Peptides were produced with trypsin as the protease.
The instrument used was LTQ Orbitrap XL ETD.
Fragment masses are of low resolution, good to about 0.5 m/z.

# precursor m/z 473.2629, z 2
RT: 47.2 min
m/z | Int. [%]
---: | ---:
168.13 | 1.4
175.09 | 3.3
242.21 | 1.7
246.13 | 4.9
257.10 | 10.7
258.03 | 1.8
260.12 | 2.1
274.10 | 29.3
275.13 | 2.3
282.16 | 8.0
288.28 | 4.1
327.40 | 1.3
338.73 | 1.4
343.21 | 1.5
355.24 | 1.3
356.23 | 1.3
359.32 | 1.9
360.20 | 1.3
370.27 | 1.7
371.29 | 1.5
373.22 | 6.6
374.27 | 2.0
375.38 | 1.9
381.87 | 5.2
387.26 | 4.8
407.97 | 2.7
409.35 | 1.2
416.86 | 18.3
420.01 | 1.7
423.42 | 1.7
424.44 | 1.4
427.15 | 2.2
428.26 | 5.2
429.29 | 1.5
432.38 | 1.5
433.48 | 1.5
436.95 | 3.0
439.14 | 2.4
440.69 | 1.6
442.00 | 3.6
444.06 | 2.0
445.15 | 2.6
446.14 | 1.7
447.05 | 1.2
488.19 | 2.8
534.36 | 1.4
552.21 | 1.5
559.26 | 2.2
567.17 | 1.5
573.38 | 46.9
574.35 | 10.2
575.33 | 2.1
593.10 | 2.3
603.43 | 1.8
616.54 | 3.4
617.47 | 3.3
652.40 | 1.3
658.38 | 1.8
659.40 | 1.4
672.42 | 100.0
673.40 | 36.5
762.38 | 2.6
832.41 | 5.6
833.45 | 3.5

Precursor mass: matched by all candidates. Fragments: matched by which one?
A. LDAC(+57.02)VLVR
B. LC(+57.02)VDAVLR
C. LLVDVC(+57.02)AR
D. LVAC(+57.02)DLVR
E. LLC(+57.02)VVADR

B, namely LC(+57.02)VDAVLR. The matched b and y ions number 8 for A, 12 for B, 5 for C, 8 for D and 6 for E.

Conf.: 0.99
Assigned peaks:
* 672.42 = y6
* 573.38 = y5
* 673.40 = y6 isotope
* 274.10 = b2
* 416.86 = y7(2+)
* 257.10 = b2-NH3
* 574.35 = y5 isotope
* 373.22 = b3
* 832.41 = y7
* 246.13 = a2
* 387.26 = y3
* 288.28 = y2
* 833.45 = y7 isotope
* 175.09 = y1
* 488.19 = b4
* 559.26 = b5
* 374.27 = b3 isotope